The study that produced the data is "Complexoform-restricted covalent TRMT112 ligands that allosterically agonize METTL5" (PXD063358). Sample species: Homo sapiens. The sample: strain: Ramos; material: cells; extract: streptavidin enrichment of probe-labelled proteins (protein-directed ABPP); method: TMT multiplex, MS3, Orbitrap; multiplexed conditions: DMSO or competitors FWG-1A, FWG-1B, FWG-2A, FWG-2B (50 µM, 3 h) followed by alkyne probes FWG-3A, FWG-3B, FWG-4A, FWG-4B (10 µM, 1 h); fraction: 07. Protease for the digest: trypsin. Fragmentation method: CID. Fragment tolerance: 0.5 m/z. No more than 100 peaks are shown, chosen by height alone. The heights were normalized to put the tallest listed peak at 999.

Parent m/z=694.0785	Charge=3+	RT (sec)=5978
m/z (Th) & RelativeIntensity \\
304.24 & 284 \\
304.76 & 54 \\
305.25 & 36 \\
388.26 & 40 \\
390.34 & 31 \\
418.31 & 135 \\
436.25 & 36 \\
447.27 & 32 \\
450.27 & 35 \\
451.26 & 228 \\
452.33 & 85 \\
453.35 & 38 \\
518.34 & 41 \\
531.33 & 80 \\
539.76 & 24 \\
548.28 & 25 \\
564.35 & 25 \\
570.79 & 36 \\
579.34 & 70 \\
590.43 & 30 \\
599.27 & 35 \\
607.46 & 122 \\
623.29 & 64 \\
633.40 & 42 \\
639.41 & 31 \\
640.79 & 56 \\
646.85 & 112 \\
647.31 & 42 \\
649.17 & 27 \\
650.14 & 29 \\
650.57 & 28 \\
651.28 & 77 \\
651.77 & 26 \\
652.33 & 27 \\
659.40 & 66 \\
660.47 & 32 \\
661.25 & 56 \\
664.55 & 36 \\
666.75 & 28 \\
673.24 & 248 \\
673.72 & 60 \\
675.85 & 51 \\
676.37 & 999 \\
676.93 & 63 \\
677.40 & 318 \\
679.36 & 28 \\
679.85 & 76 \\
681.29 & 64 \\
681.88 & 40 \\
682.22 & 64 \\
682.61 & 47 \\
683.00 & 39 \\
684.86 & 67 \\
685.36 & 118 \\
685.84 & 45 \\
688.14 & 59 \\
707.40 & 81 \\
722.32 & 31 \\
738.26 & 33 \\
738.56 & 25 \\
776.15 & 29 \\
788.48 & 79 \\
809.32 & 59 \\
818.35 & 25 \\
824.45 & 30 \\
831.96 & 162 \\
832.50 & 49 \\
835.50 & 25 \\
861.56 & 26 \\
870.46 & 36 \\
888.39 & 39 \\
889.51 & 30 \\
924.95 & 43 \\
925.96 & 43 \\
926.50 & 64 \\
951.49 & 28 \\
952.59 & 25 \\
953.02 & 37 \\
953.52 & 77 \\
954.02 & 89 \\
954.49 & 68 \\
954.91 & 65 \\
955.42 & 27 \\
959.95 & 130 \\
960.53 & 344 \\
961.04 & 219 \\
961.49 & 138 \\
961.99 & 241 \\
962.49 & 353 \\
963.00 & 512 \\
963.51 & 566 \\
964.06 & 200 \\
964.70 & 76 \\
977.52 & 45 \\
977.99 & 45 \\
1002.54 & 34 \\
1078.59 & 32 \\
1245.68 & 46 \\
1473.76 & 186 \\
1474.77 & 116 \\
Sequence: [TMTpro]-ILQETLNELDK[TMTpro]R (90%)
Modified residues: a TMTpro tag on the N-terminus and a TMTpro tag on K11
Molecular formula: C79[13C]14H160N20[15N]4O28
Calculated monoisotopic mass: 2079.2185 Da
Error: -2.3 ppm
Bonds covered: 9 of 11
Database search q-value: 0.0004
From protein: Signal transducer and activator of transcription 2 (STAT2, P52630)
Residues: 198-209
Taxon: Homo sapiens
Precursor neutral mass: 2079.214 Da
Order taken from the database: T5-L6, N7-E8
Peaks accounted for:
mz,ion
607.46,y2
304.24,y2^2
722.32,y3
835.50,y4
1078.59,y6
539.76,y6^2
646.85,y8^2
831.96,y11^2
418.31,b1
531.33,b2
659.40,b3
788.48,b4
1002.54,b6
1245.68,b8
1473.76,b10
954.02,b11^2
390.34,a1
660.47,b3 isotope
1474.77,b10 isotope